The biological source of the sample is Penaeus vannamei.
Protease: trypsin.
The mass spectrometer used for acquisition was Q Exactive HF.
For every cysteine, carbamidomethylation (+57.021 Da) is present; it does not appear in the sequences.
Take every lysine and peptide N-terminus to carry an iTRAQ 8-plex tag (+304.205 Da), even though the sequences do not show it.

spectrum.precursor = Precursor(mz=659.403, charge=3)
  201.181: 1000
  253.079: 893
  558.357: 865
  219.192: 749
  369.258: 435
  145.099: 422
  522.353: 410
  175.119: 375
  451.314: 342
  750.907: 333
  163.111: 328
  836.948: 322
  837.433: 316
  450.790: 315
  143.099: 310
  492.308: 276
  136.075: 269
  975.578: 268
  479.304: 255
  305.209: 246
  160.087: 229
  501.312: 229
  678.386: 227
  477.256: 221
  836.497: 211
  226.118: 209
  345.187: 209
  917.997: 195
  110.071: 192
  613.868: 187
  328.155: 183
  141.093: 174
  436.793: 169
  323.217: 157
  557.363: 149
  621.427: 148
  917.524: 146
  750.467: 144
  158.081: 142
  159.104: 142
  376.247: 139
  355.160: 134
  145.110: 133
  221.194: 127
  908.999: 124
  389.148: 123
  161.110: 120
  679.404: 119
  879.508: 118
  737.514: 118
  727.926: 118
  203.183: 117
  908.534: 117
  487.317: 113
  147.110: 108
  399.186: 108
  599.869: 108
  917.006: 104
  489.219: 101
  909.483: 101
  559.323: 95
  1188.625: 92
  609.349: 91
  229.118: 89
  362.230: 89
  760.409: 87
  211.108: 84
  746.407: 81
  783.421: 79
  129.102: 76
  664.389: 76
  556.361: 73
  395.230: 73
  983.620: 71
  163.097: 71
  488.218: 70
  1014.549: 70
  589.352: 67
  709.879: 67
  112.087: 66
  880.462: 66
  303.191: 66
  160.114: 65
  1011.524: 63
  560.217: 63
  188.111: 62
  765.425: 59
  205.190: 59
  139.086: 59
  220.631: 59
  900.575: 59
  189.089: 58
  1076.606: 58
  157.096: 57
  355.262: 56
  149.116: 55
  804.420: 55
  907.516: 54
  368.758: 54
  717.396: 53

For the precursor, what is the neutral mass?
It comes to 1975.187 Da, via (m/z − 1.00728) × 3.

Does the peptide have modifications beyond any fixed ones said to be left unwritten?
No, nothing to report.

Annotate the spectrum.
451.31 [y1], 522.35 [y2], 621.43 [y3], 750.47 [y4], 975.58 [y6], 1076.61 [y7], 737.51 [b1], 369.26 [b1++], 900.58 [b2], 450.79 [b2++], 501.31 [b3++], 613.87 [b5++], 678.39 [b6++], 727.93 [b7++], 983.62 [b3-H2O], 492.31 [b3-H2O++], 355.16 [int. PQE], 136.08 [Y immonium], 305.21 [cleaved tag]

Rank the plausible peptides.
KYTPQEVAK
Match confidence: secure, 99%

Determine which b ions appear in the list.
b1, b2, b3, b5, b6 and b7.

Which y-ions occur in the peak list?
y1, y2, y3, y4, y6 and y7.